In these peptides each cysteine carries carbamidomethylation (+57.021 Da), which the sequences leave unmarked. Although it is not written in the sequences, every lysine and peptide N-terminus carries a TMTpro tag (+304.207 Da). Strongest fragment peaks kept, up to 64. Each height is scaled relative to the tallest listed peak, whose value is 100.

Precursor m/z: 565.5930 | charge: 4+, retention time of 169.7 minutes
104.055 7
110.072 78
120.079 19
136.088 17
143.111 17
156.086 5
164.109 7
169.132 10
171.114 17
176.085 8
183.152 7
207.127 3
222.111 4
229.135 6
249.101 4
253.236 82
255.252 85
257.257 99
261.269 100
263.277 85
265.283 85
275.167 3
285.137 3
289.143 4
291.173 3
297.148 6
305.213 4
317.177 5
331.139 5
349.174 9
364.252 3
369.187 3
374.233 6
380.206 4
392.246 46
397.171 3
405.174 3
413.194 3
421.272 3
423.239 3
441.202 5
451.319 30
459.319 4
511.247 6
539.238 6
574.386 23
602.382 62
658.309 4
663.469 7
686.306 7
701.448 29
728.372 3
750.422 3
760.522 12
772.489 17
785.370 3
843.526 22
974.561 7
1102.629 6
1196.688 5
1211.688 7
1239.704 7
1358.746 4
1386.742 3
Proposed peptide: SPLVAAMQHFLPVLK
Confidence: confident
Next best: nothing close
Formula: C94[13C]14H177N21[15N]4O24S
Calculated monoisotopic mass: 2258.3470 Da
Order taken from the database: P2-L3, H9-F10, V13-L14
Assigned peaks:
immonium M 104.06
immonium H 110.07
immonium F 120.08
cleaved tag 305.21
a1 364.25
b1 392.25
int QHF 413.19
y1 451.32
a3 574.39
b3 602.38
y3 663.47
b4 701.45
b11++ 750.42
y4 760.52
b5 772.49
b6 843.53
b7 974.56
b8 1102.63
a10 1358.75
b10 1386.74

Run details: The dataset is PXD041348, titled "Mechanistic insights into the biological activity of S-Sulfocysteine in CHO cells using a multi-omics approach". The sample was taken from Cricetulus griseus. Protease used: trypsin. Instrument | timsTOF Pro.